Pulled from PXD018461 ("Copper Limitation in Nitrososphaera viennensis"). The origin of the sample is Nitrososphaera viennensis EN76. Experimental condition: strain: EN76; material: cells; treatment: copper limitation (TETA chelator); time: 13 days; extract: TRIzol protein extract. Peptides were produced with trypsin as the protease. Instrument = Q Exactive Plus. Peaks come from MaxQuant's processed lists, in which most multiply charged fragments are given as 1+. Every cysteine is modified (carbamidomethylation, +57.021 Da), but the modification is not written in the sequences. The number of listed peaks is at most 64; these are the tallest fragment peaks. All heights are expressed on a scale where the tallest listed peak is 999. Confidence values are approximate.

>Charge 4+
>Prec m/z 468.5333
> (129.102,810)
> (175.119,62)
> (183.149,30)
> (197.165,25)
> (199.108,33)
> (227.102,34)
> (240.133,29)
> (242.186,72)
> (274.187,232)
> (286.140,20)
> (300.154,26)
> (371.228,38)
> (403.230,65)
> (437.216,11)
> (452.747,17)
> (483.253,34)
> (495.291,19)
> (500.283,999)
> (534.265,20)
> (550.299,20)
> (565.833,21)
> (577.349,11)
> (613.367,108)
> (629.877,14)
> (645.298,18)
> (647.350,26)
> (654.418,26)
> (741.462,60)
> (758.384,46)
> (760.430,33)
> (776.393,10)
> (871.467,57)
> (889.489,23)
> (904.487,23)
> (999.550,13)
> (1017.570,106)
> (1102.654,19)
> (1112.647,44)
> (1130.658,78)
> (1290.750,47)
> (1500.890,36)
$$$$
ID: LKEPIHGELLKIPEVR
Match confidence: 0.99
Modifications: none
Molecular formula: C86H147N23O23
Mass error: +0.0 ppm
Share of listed intensity explained: 66%
Identified fragments: 175.119: y1, 199.108: int EP-CO, 227.102: int EP, 242.186: b2, 274.187: y2, 300.154: int GEL, 371.228: b3, 403.230: y3, 437.216: int IHGE, 452.747: b8++, 483.253: y4-NH3, 500.283: y4, 534.265: int PIHGE, 565.833: b10++, 577.349: y10++, 613.367: y5, 629.877: b11++, 647.350: int PIHGEL, 741.462: y6, 904.487: b8, 1017.570: b9, 1102.654: a10, 1112.647: b10-H2O, 1130.658: b10, 1290.750: y11, 1500.890: y13